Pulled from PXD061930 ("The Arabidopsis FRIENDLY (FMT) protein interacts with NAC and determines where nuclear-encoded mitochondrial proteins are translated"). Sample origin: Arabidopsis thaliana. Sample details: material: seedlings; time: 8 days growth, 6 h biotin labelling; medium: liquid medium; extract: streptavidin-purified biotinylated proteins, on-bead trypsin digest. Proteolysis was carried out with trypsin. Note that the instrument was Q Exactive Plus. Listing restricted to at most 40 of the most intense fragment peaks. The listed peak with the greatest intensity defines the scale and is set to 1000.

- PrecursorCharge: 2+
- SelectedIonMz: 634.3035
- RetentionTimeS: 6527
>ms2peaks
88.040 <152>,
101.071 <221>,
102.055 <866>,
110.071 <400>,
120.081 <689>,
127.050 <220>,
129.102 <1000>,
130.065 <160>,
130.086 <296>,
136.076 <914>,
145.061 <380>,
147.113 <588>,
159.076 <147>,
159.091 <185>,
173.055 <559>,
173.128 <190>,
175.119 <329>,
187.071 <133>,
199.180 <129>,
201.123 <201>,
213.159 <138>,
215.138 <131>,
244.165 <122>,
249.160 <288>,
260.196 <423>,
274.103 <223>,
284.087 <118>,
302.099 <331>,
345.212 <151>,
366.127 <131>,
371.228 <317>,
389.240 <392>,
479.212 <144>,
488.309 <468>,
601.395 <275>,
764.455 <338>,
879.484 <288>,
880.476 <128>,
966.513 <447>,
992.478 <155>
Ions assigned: 129.102 -> y1-18, 136.076 -> immonium Y, 102.055 -> immonium E, 147.113 -> y1, 173.055 -> b2, 488.309 -> y4, 966.513 -> y8, 260.196 -> y2, 389.240 -> y3, 145.061 -> a2, 764.455 -> y6, 302.099 -> b3, 371.228 -> y3-18, 130.086 -> y1-17, 879.484 -> y7, 601.395 -> y5, 274.103 -> a3, 88.040 -> a1, 159.076 -> internal-GE-28, 479.212 -> internal-SDYL, 213.159 -> internal-LV, 187.071 -> internal-GE, 366.127 -> internal-SDY, 284.087 -> b3-18
Top candidate: N[+0.9840]GESDYLVELK (confidence 98%)
Chemical formula: C55H86N12O22 | Error: -4.3 ppm | Bonds covered: 9 of 10 | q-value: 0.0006 | Measured neutral mass: 1266.592 Da | Order not shown by the fragments: N1-G2